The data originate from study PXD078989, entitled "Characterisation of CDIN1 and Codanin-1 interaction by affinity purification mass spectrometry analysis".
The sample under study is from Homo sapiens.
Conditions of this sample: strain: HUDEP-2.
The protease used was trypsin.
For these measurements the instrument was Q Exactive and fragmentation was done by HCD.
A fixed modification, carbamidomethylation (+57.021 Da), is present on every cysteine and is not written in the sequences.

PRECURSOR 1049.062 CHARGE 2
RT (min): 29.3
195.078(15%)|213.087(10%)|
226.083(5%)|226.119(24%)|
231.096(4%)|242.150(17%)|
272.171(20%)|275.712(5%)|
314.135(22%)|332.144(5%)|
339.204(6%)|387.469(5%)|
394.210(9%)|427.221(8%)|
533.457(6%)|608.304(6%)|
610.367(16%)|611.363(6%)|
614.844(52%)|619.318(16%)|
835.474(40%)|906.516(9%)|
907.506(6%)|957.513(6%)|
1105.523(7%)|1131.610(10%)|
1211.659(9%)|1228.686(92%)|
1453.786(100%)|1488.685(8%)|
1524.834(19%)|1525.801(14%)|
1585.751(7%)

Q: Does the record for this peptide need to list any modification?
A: Modifications to report: none.

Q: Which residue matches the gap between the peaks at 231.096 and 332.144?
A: The residue mass of threonine (T) is 101.048, which matches the gap of 101.048.

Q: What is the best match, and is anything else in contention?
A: ETTLQAPQPPQAPQPLQPR (near certain)

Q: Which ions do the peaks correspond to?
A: 272.171 = y2; 610.367 = y5; 835.474 = y7; 906.516 = y8; 1131.610 = y10; 1228.686 = y11; 614.844 = y11++; 1453.786 = y13; 1524.834 = y14; 231.096 = b2; 332.144 = b3; 1211.659 = y11-NH3; 213.087 = b2-H2O; 314.135 = b3-H2O; 427.221 = b4-H2O; 226.119 = int. PQ; 242.150 = int. LQ; 339.204 = int. QPL; 394.210 = int. APQP; 619.318 = int. PQPPQA

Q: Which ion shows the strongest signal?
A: The peak at m/z 1453.786 is the ion y13, which here means the last 13 residues (PQPPQAPQPLQPR), charge 1+.